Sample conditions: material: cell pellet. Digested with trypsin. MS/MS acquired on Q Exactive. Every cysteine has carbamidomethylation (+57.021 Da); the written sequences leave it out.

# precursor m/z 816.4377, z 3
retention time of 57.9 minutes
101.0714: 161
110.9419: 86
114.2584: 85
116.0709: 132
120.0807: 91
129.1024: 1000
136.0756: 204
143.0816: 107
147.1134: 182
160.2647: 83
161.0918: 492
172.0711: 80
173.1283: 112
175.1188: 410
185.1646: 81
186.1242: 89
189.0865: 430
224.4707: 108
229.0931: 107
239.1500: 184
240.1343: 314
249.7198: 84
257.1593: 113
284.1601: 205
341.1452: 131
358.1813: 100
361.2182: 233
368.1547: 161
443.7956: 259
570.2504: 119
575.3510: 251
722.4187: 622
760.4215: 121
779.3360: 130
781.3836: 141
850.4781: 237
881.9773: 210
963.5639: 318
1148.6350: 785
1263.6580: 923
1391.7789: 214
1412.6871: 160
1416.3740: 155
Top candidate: TSLNNGVLEQKDGQLQFTLSVR
Confidence in the match: 99%
Alternatives: none
Calculated mass: 2446.2816 Da
Backbone bonds with an ion: 11 of 21
Precursor neutral mass: 2446.291 Da
Order not fixed by the main ion series: T1-S2, L3-E9, G13-Q14, T18-L19, S20-V21
Fragment assignments: 101.0714 Imm-Q, 120.0807 Imm-F, 161.0918 a(2), 172.0711 int. NG, 175.1188 y(1), 189.0865 b(2), 229.0931 int. NN, 257.1593 y(2)-NH3, 284.1601 b(3)-H2O, 361.2182 y(3), 570.2504 b(6)-NH3, 575.3510 y(5), 722.4187 y(6), 760.4215 y(13)++, 850.4781 y(7), 963.5639 y(8), 1148.6350 y(10), 1263.6580 y(11), 1391.7789 y(12)